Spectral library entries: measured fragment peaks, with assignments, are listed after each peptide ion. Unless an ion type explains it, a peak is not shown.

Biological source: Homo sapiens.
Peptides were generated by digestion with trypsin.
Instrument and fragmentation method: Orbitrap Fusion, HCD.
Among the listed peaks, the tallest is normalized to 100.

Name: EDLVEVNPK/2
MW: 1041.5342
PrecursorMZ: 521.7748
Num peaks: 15
129.102 5 y1-H2O
147.112 4 y1
217.081 5 a2
227.066 19 b2-H2O
244.165 34 y2
245.076 24 b2
340.150 6 b3-H2O
358.160 5 b3
358.208 22 y3
439.217 12 b4-H2O
457.277 30 y4
568.309 13 y5-H2O
586.318 100 y5
685.387 42 y6
798.472 12 y7
Confidence: high, 99%

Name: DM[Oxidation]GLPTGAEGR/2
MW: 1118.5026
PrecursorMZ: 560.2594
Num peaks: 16
199.071 1 b2-CH4SO
232.140 4 y2
256.092 4 b3-CH4SO
263.069 20 b2
302.080 5 b3-H2O
320.091 47 b3
344.174 7 y7++
361.183 1 y3
405.180 24 a4
433.174 12 b4
489.241 4 y5
590.287 1 y6
669.330 5 y7-H2O
670.313 1 y7-NH3
687.342 100 y7
857.447 9 y9
Confidence: high, 99%

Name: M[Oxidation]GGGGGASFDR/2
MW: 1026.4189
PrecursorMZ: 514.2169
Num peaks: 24
141.066 15 b2-CH4SO
158.092 4 y1-NH3
175.119 39 y1
177.069 26 a2
198.087 10 b3-CH4SO
205.064 67 b2
255.108 6 b4-CH4SO
262.085 17 b3
290.145 10 y2
312.130 11 b5-CH4SO
319.107 10 b4
369.151 6 b6-CH4SO
376.128 5 b5
437.213 21 y3
482.217 100 prec-CH4SO++
505.211 19 prec-H2O++
505.703 22 prec-NH3++
524.245 60 y4
595.282 22 y5
652.304 39 y6
709.325 36 y7
766.346 56 y8
823.368 50 y9
880.389 38 y10
Confidence: high, 99%

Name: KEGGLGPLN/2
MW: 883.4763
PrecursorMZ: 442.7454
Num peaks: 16
133.061 100 y1
229.118 3 y2-NH3
240.134 4 b2-H2O
246.144 5 y2
320.176 9 b7++
326.171 3 y3-NH3
343.197 9 y3
383.192 4 y4-NH3
400.217 4 y4
434.232 3 prec-NH3++
485.270 4 b5
524.282 16 b6-H2O
542.293 47 b6
639.345 5 b7
724.434 8 a8
752.429 40 b8
Confidence: high, 98%